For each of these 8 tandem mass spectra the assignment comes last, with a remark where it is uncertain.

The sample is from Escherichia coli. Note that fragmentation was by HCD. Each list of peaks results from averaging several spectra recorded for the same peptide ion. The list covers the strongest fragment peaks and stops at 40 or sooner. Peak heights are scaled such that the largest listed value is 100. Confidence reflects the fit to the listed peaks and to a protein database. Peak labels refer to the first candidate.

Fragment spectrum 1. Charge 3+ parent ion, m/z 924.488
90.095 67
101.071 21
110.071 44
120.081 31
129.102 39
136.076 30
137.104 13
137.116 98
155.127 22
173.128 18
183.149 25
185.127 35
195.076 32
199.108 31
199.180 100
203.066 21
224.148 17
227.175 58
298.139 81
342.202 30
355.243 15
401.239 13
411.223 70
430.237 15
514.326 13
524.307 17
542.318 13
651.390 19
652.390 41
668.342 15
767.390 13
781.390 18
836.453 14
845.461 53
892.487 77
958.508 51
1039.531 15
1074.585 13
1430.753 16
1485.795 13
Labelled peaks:
227.175 b2 +LI
342.202 b3 +D
542.318 b5 +SI
129.102 y1-H2O
401.239 y4-NH3
430.237 y8-H2O 2+
411.223 b4-H2O
524.307 b5-H2O
1039.531 b19-NH3 2+
199.180 a2
514.326 a5
298.139 internal-PEA
110.071 imm(H)
Proposed sequence: LIDSIIPEPLGGAH[+57.0215]R[+57.0215]NPEAM[+57.0215]AASLK [0.35] / LIDSIIPEPLGGAHR[+57.0215]NPE[+57.0215]AM[+57.0215]AASLK [0.10] / LIDSIIPE[+57.0215]PLGGAHR[+57.0215]NPEAM[+57.0215]AASLK [0.05]

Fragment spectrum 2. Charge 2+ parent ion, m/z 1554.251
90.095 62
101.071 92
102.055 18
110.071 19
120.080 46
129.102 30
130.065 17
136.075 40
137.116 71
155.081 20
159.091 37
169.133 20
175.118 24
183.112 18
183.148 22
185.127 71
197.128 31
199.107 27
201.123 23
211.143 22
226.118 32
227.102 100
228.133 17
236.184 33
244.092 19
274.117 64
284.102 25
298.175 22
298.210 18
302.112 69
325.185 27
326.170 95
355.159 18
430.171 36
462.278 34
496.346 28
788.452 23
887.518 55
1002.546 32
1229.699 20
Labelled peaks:
302.112 b2 +DW
430.171 b3 +Q
284.102 b2-H2O
274.117 a2
101.071 imm(Q)
102.055 imm(E)
136.075 imm(Y)
159.091 imm(W)
Proposed sequence: DWQPEVK[+0.9840]LDLDTASSQ[+0.9840]LADDVYEVVLR[+0.9840] [0.35] / DWQ[+0.9840]PEVK[+0.9840]LDLDTASSQ[+0.9840]LADDVYEVVLR [0.25]

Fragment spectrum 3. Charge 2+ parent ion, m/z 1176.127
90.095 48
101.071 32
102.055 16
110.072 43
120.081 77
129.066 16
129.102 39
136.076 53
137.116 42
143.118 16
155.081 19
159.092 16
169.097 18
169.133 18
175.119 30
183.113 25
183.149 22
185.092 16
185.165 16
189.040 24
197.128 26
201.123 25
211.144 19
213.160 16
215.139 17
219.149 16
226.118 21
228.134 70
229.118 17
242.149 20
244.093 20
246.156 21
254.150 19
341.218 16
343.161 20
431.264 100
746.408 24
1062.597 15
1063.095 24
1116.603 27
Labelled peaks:
431.264 y3 +FVR[+10.0083]
746.408 y6 +LSD
1116.603 y10
129.066 b2 +GA
228.134 b3 +V
341.218 b4 +L
101.071 a2
242.149 internal-AGI
102.055 imm(E)
120.081 imm(F)
Proposed sequence: GAVLASEQALR[+10.0083]EAGIELSDFVR[+10.0083] [0.90]
Molecular formula: C89[13C]12H167N21[15N]8O34
Calculated monoisotopic mass: 2350.2396 Da
Explained intensity: 36%
Protein's organism: Escherichia coli

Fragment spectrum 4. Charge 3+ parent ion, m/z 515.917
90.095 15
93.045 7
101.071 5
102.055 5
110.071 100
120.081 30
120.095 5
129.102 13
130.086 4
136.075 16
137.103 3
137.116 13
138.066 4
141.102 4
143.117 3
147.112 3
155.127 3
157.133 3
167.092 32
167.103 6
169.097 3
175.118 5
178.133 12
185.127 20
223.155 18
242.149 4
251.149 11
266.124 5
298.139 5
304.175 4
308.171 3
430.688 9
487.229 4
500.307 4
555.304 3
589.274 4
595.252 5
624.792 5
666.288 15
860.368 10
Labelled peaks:
251.149 b2 +HL
304.175 b3-H2O
223.155 a2
157.133 internal-LA-CO
185.127 internal-LA
242.149 internal-LAG
266.124 internal-H[+57.0215]A
308.171 internal-IH[+57.0215]
110.071 imm(H)
120.081 imm(F)
136.075 imm(Y)
Proposed sequence: HLAGFIH[+57.0215]AC[+57.0215]YSR[+57.0215] [0.55]

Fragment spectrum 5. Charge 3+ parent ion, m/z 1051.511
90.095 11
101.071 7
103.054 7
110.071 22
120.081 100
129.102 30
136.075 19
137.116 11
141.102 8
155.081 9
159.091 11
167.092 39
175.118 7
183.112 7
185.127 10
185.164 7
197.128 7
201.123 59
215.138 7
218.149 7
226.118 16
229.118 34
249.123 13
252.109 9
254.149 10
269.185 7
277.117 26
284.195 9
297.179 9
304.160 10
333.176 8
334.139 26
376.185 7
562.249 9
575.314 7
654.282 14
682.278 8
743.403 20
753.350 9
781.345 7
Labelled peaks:
218.149 y2 +AK
333.176 y3 +D
167.092 y3 2+
575.314 y5 +NK
229.118 b2 +DL
376.185 b3 +F
562.249 b5 +EG
129.102 y1-H2O
201.123 a2
155.081 internal-PG
226.118 internal-APG
249.123 internal-FE-CO
252.109 internal-GH[+57.0215]
254.149 internal-PGV
277.117 internal-FE
284.195 internal-GLL
334.139 internal-FEG
110.071 imm(H)
120.081 imm(F)
159.091 imm(W)
Proposed sequence: DLFEGLLVSDLDGH[+57.0215]PAPGVAESWDNKDAK [0.25] / DLFEGLLVSDLDGHPAPGVAESWD[+57.0215]NKDAK [0.05] / DLFE[+57.0215]GLLVSDLDGHPAPGVAESWDNKDAK [0.05] / DLFEGLLVSDLDGHPAPGVAE[+57.0215]SWDNKDAK [0.05]

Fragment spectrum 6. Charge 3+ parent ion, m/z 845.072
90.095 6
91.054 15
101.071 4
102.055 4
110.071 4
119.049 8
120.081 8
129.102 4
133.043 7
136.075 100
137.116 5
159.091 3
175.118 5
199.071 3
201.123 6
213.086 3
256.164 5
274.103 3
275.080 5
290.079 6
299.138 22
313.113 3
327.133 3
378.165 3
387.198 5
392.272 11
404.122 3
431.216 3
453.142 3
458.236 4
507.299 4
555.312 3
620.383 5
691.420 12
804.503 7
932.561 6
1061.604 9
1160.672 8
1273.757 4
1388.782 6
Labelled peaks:
327.133 b2 +YY
129.102 y1-H2O
201.123 y2-NH3
299.138 a2
275.080 internal-GGC[+57.0215]
404.122 internal-GGC[+57.0215]E
101.071 imm(Q)
102.055 imm(E)
133.043 imm(C(cam))
136.075 imm(Y)
Proposed sequence: YYGGC[+57.0215]EY[+57.0215]VDIVEQLAID[+57.0215]R[+57.0215]AK [0.15] / YYGGC[+57.0215]EY[+57.0215]VDIVE[+57.0215]QLAIDR[+57.0215]AK [0.15] / YYGGC[+57.0215]E[+57.0215]Y[+57.0215]VDIVEQLAIDR[+57.0215]AK [0.10] / YYGGC[+57.0215]EY[+57.0215]VD[+57.0215]IVEQLAIDR[+57.0215]AK [0.10]

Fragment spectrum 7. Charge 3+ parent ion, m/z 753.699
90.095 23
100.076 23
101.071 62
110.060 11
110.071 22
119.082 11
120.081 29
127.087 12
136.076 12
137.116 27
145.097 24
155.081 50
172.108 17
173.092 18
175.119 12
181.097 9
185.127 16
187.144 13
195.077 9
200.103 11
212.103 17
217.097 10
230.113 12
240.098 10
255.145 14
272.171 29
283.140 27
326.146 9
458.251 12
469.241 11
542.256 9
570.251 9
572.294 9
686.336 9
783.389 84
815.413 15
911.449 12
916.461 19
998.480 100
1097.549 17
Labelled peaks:
175.119 y1 +R
272.171 y2 +P
458.251 y3 +W
572.294 y4 +N
686.336 y5 +N
783.389 y6 +P
911.449 y7 +Q
998.480 y8 +S
1097.549 y9 +V
173.092 b2 +AT
255.145 y2-NH3
155.081 b2-H2O
283.140 b3-H2O
145.097 a2
172.108 internal-QA-CO
200.103 internal-QA
212.103 internal-PN
230.113 internal-TQ
326.146 internal-PNN
101.071 imm(Q)
Proposed sequence: ATQATLSNA[+42.0470]M[+15.9949]DVSQPNNWPR [0.99]
Molecular formula: C95H151N29O33S
Calculated monoisotopic mass: 2258.0750 Da
Explained intensity: 65%
Protein's organism: Escherichia coli

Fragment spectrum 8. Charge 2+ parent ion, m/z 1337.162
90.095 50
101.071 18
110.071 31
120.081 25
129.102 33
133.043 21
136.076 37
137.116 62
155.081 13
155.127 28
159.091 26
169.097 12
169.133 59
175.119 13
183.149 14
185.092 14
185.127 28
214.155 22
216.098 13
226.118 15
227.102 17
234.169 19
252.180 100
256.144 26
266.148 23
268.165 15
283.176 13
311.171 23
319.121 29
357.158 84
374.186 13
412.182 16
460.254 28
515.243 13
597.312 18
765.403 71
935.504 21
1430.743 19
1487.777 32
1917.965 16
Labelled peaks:
185.127 y1 +R[+10.0083]
460.254 y4 +GFA
597.312 y5 +H
765.403 y7 +PA
935.504 y9 +GL
1430.743 y14
1487.777 y15 +G
1917.965 y18 +PWF
311.171 b4
283.176 a4
226.118 internal-GPA
268.165 internal-GLP
357.158 internal-PVC[+57.0215]
101.071 imm(Q)
110.071 imm(H)
120.081 imm(F)
133.043 imm(C(cam))
159.091 imm(W)
Proposed sequence: GGVPVC[+57.0215]WPWFGPAAQQGLPAHGFAR[+10.0083] [0.90]
Molecular formula: C119[13C]6H175N31[15N]4O29S
Calculated monoisotopic mass: 2672.3098 Da
Explained intensity: 45%
Protein's organism: Escherichia coli